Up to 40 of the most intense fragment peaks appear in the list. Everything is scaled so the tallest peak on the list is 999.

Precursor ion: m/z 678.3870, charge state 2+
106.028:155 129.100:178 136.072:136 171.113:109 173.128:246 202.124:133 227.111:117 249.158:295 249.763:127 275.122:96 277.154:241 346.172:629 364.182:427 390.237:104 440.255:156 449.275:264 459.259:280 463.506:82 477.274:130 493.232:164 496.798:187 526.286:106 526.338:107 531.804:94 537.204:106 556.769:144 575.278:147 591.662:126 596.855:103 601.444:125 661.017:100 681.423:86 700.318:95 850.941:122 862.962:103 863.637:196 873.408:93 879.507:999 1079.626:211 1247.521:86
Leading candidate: YLSIPTVFFLR
ID confidence: high
PTMs: none; Molecular formula: C68H102N14O15; Precursor mass error: -4.0 ppm; Bond coverage: 4 of 10; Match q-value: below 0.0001; Organism: Homo sapiens
Annotated peaks:
* 249.16 = a2
* 277.15 = b2
* 346.17 = b3-H2O
* 364.18 = b3
* 440.26 = y7^2
* 449.28 = a4
* 459.26 = b4-H2O
* 477.27 = b4
* 496.80 = y8^2
* 531.80 = y9-NH3^2
* 596.86 = y10^2
* 879.51 = y7
* 1079.63 = y9

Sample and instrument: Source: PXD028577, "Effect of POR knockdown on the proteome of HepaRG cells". Species of origin: Homo sapiens. Recorded for this sample: strain: HepaRG; material: differentiated HepaRG cells; genotype: vector control. Digestion protease: trypsin. For these measurements the instrument was 6550 iFunnel Q-TOF LC/MS.